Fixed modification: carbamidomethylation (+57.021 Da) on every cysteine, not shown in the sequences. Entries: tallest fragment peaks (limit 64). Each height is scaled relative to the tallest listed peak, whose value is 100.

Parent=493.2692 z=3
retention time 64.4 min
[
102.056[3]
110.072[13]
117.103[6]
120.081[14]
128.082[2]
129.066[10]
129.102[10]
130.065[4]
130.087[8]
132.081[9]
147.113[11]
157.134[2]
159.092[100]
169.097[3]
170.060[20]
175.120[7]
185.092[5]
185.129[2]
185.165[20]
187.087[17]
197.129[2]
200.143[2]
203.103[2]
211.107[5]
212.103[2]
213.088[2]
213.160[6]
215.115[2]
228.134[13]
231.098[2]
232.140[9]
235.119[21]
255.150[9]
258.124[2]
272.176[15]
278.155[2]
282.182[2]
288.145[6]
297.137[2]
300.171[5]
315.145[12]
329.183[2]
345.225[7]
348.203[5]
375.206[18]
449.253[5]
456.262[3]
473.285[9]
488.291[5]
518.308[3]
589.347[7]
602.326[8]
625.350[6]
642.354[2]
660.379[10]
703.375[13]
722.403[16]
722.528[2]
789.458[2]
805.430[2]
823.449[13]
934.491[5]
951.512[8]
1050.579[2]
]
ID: GAWLVQTPHLPMK 0.75; GAWIVQTPHLPMK 0.25
Peak annotations for the first candidate: [(147.113, "y(1)"), (278.155, "y(2)"), (375.206, "y(3)"), (488.291, "y(4)"), (625.350, "y(5)"), (722.403, "y(6)"), (823.449, "y(7)"), (951.512, "y(8)"), (1050.579, "y(9)"), (129.066, "b(2)"), (315.145, "b(3)"), (129.102, "y(1)-H2O"), (130.087, "y(1)-NH3"), (934.491, "y(8)-NH3"), (297.137, "b(3)-H2O"), (185.165, "int LV-CO"), (213.160, "int LV"), (228.134, "int VQ"), (258.124, "int AW"), (272.176, "int WL-CO"), (300.171, "int WL"), (329.183, "int VQT"), (348.203, "int PHL"), (449.253, "int TPHL"), (110.072, "Imm-H"), (159.092, "Imm-W")]
Probable second peptide in the scan: HPALVAALTEQLGR, charge 3, m/z 492.62; its peaks: y(1) 175.120, y(2) 232.140, b(2) 235.119, y(3) 345.225, y(4) 473.285, b(5) 518.308, b(6) 589.347, y(5) 602.326, b(7) 660.379, y(6) 703.375

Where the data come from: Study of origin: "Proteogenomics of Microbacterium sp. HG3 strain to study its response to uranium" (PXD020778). The sample was prepared from Microbacterium sp. Sample conditions: strain: HG3. Peptides were generated by digestion with trypsin. Spectra were acquired on Q Exactive HF.